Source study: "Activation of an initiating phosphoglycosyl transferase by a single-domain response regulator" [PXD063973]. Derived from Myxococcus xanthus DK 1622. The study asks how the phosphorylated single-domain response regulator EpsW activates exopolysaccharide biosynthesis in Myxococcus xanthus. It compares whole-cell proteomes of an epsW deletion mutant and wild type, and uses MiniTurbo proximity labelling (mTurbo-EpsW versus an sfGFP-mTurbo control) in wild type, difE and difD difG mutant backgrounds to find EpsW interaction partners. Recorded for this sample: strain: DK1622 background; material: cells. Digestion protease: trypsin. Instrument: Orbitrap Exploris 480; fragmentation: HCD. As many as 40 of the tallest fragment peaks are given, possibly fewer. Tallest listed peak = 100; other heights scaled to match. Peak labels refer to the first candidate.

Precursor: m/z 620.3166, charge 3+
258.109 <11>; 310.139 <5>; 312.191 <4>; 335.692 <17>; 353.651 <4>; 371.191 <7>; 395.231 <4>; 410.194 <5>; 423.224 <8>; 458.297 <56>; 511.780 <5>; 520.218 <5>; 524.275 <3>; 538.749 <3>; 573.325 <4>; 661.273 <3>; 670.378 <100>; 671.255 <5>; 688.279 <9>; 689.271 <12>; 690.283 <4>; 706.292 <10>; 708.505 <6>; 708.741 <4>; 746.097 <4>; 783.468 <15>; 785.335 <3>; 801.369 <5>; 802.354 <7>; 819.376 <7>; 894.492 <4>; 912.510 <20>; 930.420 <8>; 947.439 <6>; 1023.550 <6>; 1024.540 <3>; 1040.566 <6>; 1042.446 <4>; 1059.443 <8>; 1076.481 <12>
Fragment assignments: 458.30 y4, 573.33 y5 +D, 670.38 y6 +P, 335.69 y6++, 783.47 y7 +L, 912.51 y8 +E, 1040.57 y9 +Q, 520.22 b5, 706.29 b6 +W, 819.38 b7 +L, 947.44 b8 +Q, 1076.48 b9 +E, 894.49 y8-H2O, 1023.55 y9-NH3, 511.78 y9-H2O++, 688.28 b6-H2O, 689.27 b6-NH3, 801.37 b7-H2O, 802.35 b7-NH3, 930.42 b8-NH3, 1059.44 b9-NH3, 258.11 internal QE, 310.14 internal PDP, 312.19 internal PIT, 371.19 internal LQE, 423.22 internal LPDP, 524.28 internal PDPIT
Matches:
* FGNNSWLQELPDPITK (prob. 99%)
Mods: none; Molecular formula: C85H127N21O26; Calculated mass: 1857.9261 Da; Precursor mass error: +1.0 ppm; Matched intensity: 87%; Taxon: Myxococcus xanthus; Residues whose order the peaks leave open: F1-S5, P13-K16